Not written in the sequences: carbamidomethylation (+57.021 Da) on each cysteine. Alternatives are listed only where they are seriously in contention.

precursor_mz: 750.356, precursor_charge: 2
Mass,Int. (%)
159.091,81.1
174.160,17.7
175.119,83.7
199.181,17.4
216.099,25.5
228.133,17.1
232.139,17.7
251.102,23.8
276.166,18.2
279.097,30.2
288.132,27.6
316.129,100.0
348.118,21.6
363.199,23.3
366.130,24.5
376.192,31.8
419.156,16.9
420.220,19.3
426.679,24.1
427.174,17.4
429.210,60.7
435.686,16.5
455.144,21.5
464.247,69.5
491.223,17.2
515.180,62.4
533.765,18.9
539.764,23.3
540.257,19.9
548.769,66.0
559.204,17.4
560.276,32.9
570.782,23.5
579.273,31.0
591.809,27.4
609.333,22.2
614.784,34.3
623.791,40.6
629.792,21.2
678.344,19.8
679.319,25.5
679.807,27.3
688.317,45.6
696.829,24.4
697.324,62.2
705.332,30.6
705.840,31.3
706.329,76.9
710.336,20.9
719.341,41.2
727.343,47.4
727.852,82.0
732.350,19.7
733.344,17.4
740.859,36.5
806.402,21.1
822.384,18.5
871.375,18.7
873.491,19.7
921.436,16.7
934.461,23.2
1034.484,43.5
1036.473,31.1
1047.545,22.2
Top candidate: WELLQQVDTSTR and an aluminium ion in place of three protons (+23.958 Da), position not fixed by the fragments
P(correct): 0.90
Labelled peaks:
y1 175.119
y2 276.166
y3 363.199
y4 464.247
y5 579.273
y6 678.344
y7 806.402
y8 934.461
y9 1047.545
b7 921.436
b8 1036.473
imm. W 159.091

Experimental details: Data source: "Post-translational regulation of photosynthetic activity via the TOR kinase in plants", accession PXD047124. The sample was taken from Nicotiana benthamiana. The sample: material: leaf; treatment: biotin labelling; time: 2 h; extract: streptavidin enrichment of biotinylated proteins. Proteins were digested with trypsin. Run on Q Exactive, fragmented with HCD.